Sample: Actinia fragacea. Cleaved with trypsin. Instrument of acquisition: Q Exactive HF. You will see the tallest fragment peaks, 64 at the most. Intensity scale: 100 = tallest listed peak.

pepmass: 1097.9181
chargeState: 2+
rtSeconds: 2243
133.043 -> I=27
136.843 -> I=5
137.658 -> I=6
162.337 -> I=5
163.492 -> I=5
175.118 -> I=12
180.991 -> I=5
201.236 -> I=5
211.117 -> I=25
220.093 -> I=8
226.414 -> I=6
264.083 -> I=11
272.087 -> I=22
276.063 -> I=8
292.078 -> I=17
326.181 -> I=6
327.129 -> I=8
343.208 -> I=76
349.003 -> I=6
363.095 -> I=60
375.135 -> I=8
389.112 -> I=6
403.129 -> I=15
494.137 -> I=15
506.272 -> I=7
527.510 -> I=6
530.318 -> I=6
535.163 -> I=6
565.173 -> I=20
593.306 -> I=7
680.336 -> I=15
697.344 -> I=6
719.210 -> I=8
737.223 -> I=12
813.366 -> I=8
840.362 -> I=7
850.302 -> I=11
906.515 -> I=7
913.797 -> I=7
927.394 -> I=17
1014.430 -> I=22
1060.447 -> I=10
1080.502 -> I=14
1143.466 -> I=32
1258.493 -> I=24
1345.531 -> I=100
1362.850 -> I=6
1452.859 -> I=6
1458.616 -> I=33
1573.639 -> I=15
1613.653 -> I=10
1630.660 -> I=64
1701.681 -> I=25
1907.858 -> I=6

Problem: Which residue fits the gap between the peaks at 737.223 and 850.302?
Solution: Observed difference: 113.079. Matching residue: leucine or isoleucine (L/I). Residue mass: 113.084.

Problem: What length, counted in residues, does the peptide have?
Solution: 20 residues in total.

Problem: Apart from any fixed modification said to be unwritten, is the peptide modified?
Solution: Yes, modified as follows: carbamidomethylation on C3 and carbamidomethylation on C14.

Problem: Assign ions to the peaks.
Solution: 175.118 -> y1 +R, 343.208 -> y3 +PA, 506.272 -> y4 +Y, 593.306 -> y5 +S, 680.336 -> y6 +S, 840.362 -> y7 +C(cam), 927.394 -> y8 +S, 1014.430 -> y9 +S, 1143.466 -> y10 +E, 1258.493 -> y11 +D, 1345.531 -> y12 +S, 1458.616 -> y13 +I, 1573.639 -> y14 +D, 1630.660 -> y15 +G, 1701.681 -> y16 +A, 363.095 -> b3 +SDC(cam), 494.137 -> b4 +M, 565.173 -> b5 +A, 737.223 -> b7 +GD, 850.302 -> b8 +I, 326.181 -> y3-NH3, 1613.653 -> y15-NH3, 719.210 -> b7-H2O, 264.083 -> int C(cam)M-CO, 276.063 -> int DC(cam), 292.078 -> int C(cam)M, 375.135 -> int MAGD, 133.043 -> imm C(cam)

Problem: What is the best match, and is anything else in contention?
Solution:
1) SDC(cam)MAGDISDESSC(cam)SSYPAR 0.99

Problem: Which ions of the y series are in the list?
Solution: y1, y3, y4, y5, y6, y7, y8, y9, y10, y11, y12, y13, y14, y15 and y16.

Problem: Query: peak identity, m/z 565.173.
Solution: The ion b5 gives the peak at m/z 565.173; it corresponds to the first 5 residues (SDCMA), charge 1+.